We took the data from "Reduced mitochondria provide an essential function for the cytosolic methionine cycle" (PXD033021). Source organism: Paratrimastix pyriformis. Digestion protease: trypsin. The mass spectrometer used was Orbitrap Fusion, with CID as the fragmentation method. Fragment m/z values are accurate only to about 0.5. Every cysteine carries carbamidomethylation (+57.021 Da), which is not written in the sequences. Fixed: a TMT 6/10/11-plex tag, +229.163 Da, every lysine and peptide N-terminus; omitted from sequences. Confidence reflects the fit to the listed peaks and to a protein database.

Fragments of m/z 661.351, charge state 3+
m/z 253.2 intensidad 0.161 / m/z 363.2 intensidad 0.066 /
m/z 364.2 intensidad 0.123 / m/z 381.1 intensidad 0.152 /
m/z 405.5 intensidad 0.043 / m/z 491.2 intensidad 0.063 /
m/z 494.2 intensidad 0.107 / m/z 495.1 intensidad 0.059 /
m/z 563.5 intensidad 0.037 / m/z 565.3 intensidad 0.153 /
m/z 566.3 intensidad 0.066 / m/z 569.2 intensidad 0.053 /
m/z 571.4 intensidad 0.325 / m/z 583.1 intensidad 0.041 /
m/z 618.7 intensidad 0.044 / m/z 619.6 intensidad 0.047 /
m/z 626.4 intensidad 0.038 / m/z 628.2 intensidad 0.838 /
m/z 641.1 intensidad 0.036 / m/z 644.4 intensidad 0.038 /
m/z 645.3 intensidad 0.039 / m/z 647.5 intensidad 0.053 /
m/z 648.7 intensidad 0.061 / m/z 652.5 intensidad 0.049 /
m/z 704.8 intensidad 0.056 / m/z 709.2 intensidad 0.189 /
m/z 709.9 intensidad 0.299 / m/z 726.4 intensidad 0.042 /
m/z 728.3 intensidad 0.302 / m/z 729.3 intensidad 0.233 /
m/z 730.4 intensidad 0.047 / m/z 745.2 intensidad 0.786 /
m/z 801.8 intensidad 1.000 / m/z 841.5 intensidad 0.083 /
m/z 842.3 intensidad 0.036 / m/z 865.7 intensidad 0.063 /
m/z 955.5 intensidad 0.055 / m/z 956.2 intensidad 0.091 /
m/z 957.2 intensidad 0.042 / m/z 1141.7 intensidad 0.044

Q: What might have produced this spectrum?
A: VFSYTQWLYAIQPH
Match probability: 0.99

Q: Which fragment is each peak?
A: y2 = 253.2 | y3 = 381.1 | y4 = 494.2 | y5 = 565.3 | y6 = 728.3 | y7 = 841.5 | b3 = 563.5 | b4 = 726.4 | b6 = 955.5 | b7 = 1141.7 | b7++ = 571.4 | b8++ = 628.2 | b9++ = 709.2 | b10++ = 745.2 | b11++ = 801.8 | b12++ = 865.7 | y3-H2O = 363.2 | y3-NH3 = 364.2 | y5 13C = 566.3 | y7 13C = 842.3